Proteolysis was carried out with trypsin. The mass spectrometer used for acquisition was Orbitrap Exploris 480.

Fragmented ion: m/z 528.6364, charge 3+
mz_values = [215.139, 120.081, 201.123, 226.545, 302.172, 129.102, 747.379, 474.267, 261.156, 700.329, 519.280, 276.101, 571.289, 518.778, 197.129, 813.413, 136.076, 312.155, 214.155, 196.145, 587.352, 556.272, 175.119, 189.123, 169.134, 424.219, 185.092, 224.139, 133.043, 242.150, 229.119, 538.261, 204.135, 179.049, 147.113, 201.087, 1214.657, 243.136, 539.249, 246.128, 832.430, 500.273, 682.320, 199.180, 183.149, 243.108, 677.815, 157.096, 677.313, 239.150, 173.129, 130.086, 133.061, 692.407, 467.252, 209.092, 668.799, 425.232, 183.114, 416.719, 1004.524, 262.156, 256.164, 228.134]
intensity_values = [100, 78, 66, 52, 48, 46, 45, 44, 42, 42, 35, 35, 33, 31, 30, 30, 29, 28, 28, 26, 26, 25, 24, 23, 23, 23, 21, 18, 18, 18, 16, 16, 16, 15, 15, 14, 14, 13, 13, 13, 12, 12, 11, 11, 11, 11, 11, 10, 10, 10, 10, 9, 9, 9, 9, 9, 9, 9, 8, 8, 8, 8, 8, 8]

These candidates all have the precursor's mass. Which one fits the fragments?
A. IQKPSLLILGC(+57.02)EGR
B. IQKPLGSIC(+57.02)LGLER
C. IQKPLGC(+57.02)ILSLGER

B; IQKPLGSIC(+57.02)LGLER.

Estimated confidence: confident, 99%
Explained peaks: 133.043 imm(C(cam)), 175.119 y1, 214.155 a2, 224.139 b2-H2O, 242.150 b2, 474.267 y4, 587.352 y5, 747.379 y6, 1004.524 y9, 1214.657 y11
Probably mixed in: QLIEFYGGK/2 at m/z 527.78, with 147.113 y1, 204.135 y2, 261.156 y3, 424.219 y4, 571.289 y5, 700.329 y6, 813.413 y7